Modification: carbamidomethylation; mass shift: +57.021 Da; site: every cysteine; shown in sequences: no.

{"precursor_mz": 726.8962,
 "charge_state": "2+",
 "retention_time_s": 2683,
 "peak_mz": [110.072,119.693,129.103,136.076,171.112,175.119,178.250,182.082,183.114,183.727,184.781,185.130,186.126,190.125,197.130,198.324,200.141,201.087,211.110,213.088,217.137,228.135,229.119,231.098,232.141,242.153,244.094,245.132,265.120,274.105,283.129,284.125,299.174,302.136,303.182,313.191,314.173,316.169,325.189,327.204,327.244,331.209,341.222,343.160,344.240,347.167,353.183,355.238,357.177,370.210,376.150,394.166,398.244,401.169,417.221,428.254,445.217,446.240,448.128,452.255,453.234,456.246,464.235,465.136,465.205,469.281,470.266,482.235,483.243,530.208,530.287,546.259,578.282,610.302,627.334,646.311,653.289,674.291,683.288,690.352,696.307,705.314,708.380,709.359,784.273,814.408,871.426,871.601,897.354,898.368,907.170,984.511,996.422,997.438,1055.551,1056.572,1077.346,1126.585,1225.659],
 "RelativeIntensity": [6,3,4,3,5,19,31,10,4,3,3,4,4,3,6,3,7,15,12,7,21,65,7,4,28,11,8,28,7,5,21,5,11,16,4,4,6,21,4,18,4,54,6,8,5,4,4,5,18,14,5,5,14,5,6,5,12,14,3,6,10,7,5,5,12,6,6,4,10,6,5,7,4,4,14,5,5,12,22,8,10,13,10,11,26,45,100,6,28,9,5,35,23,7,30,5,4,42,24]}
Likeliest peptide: VQVAAIGPAAEN[Deamidated]GVR (0.99)
Modifications: deamidation on N12
Calculated monoisotopic mass: 1451.7732 Da
Mass error: +3.2 ppm
Explained intensity: 46%
Bond coverage: 10 of 14
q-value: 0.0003
Assigned peaks:
int(VA) 171.112
y1 175.119
int(AI) 185.130
a2 200.141
int(AE) 201.087
b2-NH3 211.110
b2 228.135
int(VAA) 242.153
int(QVA) 299.174
b3 327.204
y3 331.209
int(VAAI) 355.238
int(QVAA) 370.210
b4 398.244
int(EN[Deamidated]GV) 401.169
y4 446.240
b5-NH3 452.255
b5 469.281
y6 646.311
y8 814.408
y9 871.426
y10 984.511
y11 1055.551
y12 1126.585
y13 1225.659

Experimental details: This sample is of Moorella thermoacetica ATCC 39073 origin. Proteins extracted with 1% SDS and 8 M urea, sonicated, trypsin digested, C18 spin column cleanup; EASY-nano-LC 1200 coupled to Orbitrap Fusion Lumos, DDA, label-free. Sample conditions: strain: ATCC 39073. Digestion protease: trypsin. These are HCD spectra acquired on Orbitrap Fusion Lumos.